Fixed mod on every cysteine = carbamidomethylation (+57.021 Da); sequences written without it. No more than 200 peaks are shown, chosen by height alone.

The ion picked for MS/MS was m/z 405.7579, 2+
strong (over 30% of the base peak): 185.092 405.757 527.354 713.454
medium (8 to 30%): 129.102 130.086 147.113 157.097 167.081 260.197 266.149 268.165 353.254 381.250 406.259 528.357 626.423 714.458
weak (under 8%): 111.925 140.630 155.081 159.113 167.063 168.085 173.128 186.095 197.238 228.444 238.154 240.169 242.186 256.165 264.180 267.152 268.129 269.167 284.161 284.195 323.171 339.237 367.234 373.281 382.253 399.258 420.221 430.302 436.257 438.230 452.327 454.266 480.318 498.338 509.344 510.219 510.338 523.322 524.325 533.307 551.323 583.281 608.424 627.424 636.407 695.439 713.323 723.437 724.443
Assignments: 147.11 = y1 +K | 260.20 = y2 +L | 373.28 = y3 +L | 430.30 = y4 +G | 527.35 = y5 +P | 264.18 = y5++ | 626.42 = y6 +V | 713.45 = y7 +S | 185.09 = b2 +PS | 284.16 = b3 +V | 438.23 = b5 +PG | 551.32 = b6 +L | 129.10 = y1-H2O | 130.09 = y1-NH3 | 242.19 = y2-H2O | 695.44 = y7-H2O | 167.08 = b2-H2O | 266.15 = b3-H2O | 420.22 = b5-H2O | 533.31 = b6-H2O | 157.10 = a2 | 256.17 = a3 | 523.32 = a6 | 405.76 = prec++ | 155.08 = int PG | 268.17 = int PGL | 284.20 = int GLL | 367.23 = int VPGL | 381.25 = int PGLL | 168.09 = b2-H2O M+1 | 186.10 = b2 M+1 | 267.15 = b3-H2O M+1 | 269.17 = int PGL M+1 | 382.25 = int PGLL M+1 | 406.26 = prec++ M+1 | 524.33 = a6 M+1 | 528.36 = y5 M+1 | 627.42 = y6 M+1 | 714.46 = y7 M+1
Peptide: PSVPGLLK
Confidence: confident
Other candidates: -
Mods: none | Chemical formula: C38H67N9O10 | Monoisotopic mass: 809.5011 Da | Precursor mass error: +0.2 ppm | Bonds covered: 7 of 7 | Measured neutral mass: 809.501 Da | Termini: one end was not made by the enzyme | Residues whose order the peaks leave open: none

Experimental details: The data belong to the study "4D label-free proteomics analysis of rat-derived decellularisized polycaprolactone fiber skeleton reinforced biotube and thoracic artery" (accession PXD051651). Taxon: Rattus norvegicus. Conditions of this sample: material: decellularized polycaprolactone fiber reinforced biotube. Proteins were proteolysed with trypsin. Spectra from Orbitrap Fusion, fragmentation method HCD.